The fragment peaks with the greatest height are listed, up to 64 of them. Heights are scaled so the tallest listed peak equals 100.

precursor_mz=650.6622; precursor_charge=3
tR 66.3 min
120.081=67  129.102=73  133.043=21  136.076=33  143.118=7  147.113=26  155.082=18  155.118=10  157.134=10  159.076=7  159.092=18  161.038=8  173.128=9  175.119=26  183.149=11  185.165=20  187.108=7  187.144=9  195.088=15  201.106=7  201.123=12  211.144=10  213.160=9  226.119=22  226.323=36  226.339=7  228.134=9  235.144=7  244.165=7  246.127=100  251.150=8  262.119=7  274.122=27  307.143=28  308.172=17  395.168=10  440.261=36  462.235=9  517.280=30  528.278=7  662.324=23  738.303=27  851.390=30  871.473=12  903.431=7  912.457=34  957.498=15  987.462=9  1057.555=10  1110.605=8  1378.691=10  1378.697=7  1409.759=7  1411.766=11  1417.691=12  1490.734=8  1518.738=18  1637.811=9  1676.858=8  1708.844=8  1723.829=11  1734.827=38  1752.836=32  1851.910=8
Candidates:
* C(cam)ILGQPSHWSGPLPIC(cam)K	90%
Modified residues: carbamidomethylation on C1 and carbamidomethylation on C16
Chemical formula: C87H136N24O23S2
Calculated monoisotopic mass: 1948.9652 Da
Backbone bonds with an ion: 7 of 16
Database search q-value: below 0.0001
From protein: Seizure 6-like protein (Sez6l, D4AD89)
Residues: 855-871
Organism: Rattus norvegicus
Measured neutral mass: 1948.965 Da
Peak identities:
* 129.102 = y1-H2O+
* 133.043 = a1+
* 147.113 = y1+
* 159.092 = immonium W
* 246.127 = a2+
* 274.122 = b2+
* 307.143 = y2+
* 517.280 = y4+
* 871.473 = y8+
* 1057.555 = y9+
* 1378.691 = y12+
* 1676.858 = y15+

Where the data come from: Taxonomy: Rattus norvegicus. Recorded for this sample: strain: Brown Norway; material: visual cortex. Digest: trypsin. MS instrument: Orbitrap Exploris 480.